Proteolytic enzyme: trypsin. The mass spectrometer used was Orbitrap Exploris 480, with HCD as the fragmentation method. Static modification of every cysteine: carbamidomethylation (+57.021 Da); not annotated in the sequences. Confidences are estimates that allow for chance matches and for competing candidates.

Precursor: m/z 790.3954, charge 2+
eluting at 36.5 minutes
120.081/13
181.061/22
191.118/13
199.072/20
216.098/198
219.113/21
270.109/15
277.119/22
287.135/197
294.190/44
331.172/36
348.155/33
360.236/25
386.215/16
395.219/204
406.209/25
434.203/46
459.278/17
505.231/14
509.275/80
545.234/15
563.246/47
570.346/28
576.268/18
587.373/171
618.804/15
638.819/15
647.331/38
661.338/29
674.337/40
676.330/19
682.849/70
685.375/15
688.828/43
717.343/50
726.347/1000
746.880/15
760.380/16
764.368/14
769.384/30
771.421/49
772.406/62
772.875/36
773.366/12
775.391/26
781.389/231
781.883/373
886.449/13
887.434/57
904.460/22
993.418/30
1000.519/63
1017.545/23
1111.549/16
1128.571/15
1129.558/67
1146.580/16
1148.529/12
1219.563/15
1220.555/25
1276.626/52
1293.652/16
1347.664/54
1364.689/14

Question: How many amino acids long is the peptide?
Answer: Its length is 14 residues.

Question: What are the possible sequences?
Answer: SQAFELDSDARRGK, very high, 99%

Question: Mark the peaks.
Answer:
120.081  imm F
191.118  AF-CO internal
199.072  b2-NH3+
216.098  b2+
219.113  AF internal
270.109  b3-NH3+
277.119  FE internal
287.135  b3+
348.155  AFE internal
360.236  y3+
386.215  y7-H2O++
395.219  y7++
406.209  a4+
434.203  b4+
505.231  FELD internal
509.275  y9++
545.234  b5-H2O+
563.246  b5+
570.346  y5-NH3+
587.373  y5+
638.819  y11-NH3++
647.331  y11++
674.337  y12-NH3++
676.330  b6+
682.849  y12++
685.375  y6-NH3+
688.828  b12++
717.343  b13++
746.880  y13++
771.421  y7-H2O+
772.406  y7-NH3+
781.389  prec-H2O++
781.883  prec-NH3++
886.449  y8-H2O+
887.434  y8-NH3+
904.460  y8+
993.418  b9+
1000.519  y9-NH3+
1017.545  y9+
1128.571  y10-H2O+
1129.558  y10-NH3+
1146.580  y10+
1220.555  b11+
1276.626  y11-NH3+
1293.652  y11+
1347.664  y12-NH3+
1364.689  y12+

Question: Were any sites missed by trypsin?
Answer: Cleavage did not occur after R11 and R12; the total is 2.